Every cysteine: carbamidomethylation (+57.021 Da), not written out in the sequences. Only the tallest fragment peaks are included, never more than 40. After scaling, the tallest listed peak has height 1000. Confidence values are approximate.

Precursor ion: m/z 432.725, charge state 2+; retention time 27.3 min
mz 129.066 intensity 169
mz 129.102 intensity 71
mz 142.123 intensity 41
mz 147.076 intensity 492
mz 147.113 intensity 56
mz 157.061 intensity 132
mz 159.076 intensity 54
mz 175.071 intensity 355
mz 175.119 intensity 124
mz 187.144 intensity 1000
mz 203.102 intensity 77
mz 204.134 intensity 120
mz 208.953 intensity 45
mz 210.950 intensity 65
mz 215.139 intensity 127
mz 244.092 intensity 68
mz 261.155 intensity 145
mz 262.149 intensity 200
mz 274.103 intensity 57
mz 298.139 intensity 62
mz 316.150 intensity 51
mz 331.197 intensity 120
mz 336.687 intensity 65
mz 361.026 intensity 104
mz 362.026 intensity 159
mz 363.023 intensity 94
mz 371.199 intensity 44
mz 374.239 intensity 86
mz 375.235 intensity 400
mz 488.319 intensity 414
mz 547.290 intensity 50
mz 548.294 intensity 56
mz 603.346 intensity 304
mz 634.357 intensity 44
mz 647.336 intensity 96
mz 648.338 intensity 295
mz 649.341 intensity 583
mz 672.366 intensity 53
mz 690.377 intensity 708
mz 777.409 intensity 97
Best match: SSSDLLSR (confidence 0.99)
Mods: none | Molecular formula: C34H61N11O15 | Theoretical neutral mass: 863.4349 Da | Explained intensity: 48% | Bond coverage: 7 of 7 | Protein's organism: Phaffia rhodozyma | Observed mass: 863.435 Da
Peak labels: 690.377 [y6], 147.076 [a2], 488.319 [y4], 375.235 [y3], 175.071 [b2], 603.346 [y5], 262.149 [y2], 157.061 [b2-H2O], 175.119 [y1], 777.409 [y7], 244.092 [b3-H2O], 336.687 [y6-H2O^2], 298.139 [internal SDL-H2O], 672.366 [y6-H2O], 316.150 [internal SDL]

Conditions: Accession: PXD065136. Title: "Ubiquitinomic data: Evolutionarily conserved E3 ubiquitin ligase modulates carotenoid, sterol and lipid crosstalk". The sample material stems from Phaffia rhodozyma. Sample conditions: strain: CBS 6938; material: cells; time: 12 h culture; extract: K-ε-GG ubiquitin remnant peptide enrichment. Proteins were subjected to digestion with trypsin. The mass spectrometer used was Q Exactive HF-X, with HCD as the fragmentation method.